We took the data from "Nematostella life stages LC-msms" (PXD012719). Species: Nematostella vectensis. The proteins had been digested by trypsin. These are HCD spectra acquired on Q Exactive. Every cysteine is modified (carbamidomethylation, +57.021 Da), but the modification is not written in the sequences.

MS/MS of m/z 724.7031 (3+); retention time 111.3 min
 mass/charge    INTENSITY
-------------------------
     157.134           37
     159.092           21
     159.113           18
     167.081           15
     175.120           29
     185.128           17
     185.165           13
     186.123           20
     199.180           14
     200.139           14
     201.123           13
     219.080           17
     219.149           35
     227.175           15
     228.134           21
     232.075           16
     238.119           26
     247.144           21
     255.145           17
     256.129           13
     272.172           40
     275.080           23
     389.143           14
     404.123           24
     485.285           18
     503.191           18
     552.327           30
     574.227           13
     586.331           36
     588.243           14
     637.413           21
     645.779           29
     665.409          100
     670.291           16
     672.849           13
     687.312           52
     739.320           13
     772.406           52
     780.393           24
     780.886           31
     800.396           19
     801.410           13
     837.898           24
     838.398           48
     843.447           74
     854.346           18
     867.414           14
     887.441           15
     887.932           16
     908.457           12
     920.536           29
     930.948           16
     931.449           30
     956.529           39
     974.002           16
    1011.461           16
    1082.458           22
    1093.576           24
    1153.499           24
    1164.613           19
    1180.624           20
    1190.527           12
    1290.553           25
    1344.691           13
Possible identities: not identified
Measured neutral mass: 2171.087 Da